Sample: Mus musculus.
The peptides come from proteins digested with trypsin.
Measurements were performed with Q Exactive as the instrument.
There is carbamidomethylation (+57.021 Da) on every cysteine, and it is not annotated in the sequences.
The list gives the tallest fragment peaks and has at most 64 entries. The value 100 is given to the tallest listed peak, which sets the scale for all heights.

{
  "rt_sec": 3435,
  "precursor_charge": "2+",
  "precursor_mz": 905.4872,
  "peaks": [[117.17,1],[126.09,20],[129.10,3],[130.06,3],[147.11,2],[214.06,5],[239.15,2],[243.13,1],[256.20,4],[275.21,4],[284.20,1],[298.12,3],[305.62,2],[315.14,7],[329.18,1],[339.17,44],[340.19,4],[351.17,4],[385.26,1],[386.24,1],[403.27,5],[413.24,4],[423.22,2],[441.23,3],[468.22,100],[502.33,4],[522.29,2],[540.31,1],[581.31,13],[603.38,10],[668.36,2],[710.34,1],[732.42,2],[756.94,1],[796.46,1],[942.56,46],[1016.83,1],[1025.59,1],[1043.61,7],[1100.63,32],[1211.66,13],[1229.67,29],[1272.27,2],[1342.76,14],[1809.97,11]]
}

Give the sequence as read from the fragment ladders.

Precursor at m/z 905.4872 and 2+, hence neutral mass 1808.960 Da.

We read the y series from the C-terminus, starting from water plus a proton (19.018):
y1 147.11: +128.09 = K
y2 275.21: +128.10 = K
y3 403.27: +128.06 = Q
y4 502.33: +99.06 = V
y5 603.38: +101.05 = T
y6 732.42: +129.04 = E
y8 942.56: +210.14 = tentatively L/I + P, order unknown
y9 1043.61: +101.05 = T
y10 1100.63: +57.02 = G
y11 1229.67: +129.04 = E
y12 1342.76: +113.09 = L/I
Gap between the last y ion and the whole peptide (MH+): 467.21 = residues not identified by this step

b ladder (N-terminus first), start = proton (1.007):
b? 298.12: +297.11 = residues not identified by this step
b? 468.22: +170.10 = tentatively A + V, or G + L/I, order unknown
b? 581.31: +113.09 = L/I

That gives <297.11><170.10>LEGT<210.14>ETVQKK; these steps do not settle the rest. L stands for leucine or isoleucine, which have the same mass.

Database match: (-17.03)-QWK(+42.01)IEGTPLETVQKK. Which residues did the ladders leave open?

297.11: (-17.03)-QW, 297.111 by calculation
170.10: K(+42.01), 170.106 by calculation
210.14: PL, 210.137 by calculation
Calculated mass 1808.967 Da; observed 1808.960 Da.

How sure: almost certain
Annotation: 147.11 -> y1 +K, 275.21 -> y2 +K, 403.27 -> y3 +Q, 502.33 -> y4 +V, 603.38 -> y5 +T, 732.42 -> y6 +E, 942.56 -> y8 +PL, 1043.61 -> y9 +T, 1100.63 -> y10 +G, 1229.67 -> y11 +E, 1342.76 -> y12 +I, 756.94 -> y13(2+) +K(+42.01), 298.12 -> b2 +(-17.03)-QW, 468.22 -> b3 +K(+42.01), 581.31 -> b4 +I, 129.10 -> y1-H2O, 385.26 -> y3-H2O, 386.24 -> y3-NH3, 1025.59 -> y9-H2O, 1211.66 -> y11-H2O, 1809.97 -> parent, 243.13 -> int. IE, 256.20 -> int. K(+42.01)I-CO, 284.20 -> int. K(+42.01)I, 329.18 -> int. TVQ, 340.19 -> int. PLE, 413.24 -> int. K(+42.01)IE, 441.23 -> int. TPLE, 540.31 -> int. PLETV, 668.36 -> int. PLETVQ, 126.09 -> imm. K(ac)-NH3